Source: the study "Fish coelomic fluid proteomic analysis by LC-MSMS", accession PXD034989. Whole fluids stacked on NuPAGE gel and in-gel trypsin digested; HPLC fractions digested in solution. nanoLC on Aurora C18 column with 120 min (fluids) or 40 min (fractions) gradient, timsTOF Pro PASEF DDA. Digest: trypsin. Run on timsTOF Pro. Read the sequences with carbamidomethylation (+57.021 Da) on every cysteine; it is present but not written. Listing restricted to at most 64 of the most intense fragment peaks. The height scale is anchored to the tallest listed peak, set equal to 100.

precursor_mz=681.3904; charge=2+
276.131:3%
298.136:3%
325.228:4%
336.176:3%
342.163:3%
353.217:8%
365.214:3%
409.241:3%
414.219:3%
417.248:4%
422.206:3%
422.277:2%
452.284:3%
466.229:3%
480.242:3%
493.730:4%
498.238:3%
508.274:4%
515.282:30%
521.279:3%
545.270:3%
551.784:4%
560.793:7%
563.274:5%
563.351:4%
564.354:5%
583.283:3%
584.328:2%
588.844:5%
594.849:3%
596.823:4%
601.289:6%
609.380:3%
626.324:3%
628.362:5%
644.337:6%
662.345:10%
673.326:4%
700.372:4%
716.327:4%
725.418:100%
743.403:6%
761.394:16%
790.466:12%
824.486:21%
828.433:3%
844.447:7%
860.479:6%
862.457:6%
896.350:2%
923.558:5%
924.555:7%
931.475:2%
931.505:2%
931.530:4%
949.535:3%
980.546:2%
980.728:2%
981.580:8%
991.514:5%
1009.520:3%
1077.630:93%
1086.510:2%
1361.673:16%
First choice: GQVPGVVPLPEAAK (99%)
Modified residues: none
Calculated mass: 1360.7715 Da
Precursor error: -3.8 ppm
Intensity explained: 53%
Measured neutral mass: 1360.766 Da
Interpreted peaks:
353.22  VPGV internal
422.21  b5-NH3
508.27  PLPEA internal
515.28  y5
563.35  PGVVPL internal
628.36  y6
725.42  y7
824.49  y8
923.56  y9
1077.63  y11